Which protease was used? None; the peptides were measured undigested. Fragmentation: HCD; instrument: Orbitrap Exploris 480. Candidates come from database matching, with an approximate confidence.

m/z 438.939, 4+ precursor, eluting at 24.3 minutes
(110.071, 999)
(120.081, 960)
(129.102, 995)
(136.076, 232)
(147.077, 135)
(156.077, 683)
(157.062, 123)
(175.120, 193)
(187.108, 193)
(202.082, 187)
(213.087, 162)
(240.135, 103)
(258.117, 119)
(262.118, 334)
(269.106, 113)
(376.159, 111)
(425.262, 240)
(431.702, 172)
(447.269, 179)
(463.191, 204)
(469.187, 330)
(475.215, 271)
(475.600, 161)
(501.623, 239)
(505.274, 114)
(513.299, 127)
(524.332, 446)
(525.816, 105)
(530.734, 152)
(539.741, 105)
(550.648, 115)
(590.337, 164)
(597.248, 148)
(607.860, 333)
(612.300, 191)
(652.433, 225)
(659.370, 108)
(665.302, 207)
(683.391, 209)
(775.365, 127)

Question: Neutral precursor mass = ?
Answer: (m/z − 1.00728) × 4 = 1751.727 Da.

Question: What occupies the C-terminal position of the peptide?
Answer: Histidine, symbol H.

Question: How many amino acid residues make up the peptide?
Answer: It contains 14 residues.

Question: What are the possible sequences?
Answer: FNNSPDESSYYRHH, 99%

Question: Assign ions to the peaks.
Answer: 110.07 -> immonium H, 120.08 -> immonium F, 156.08 -> y_1, 262.12 -> b_2, 475.22 -> y_7^2, 136.08 -> immonium Y, 463.19 -> b_4, 612.30 -> y_4, 202.08 -> internal-NS, 431.70 -> y_6^2, 213.09 -> internal-PD, 530.73 -> y_8-H2O^2, 597.25 -> y_9^2, 775.37 -> y_5, 376.16 -> b_3, 539.74 -> y_8^2

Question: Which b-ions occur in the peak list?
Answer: b2, b3 and b4.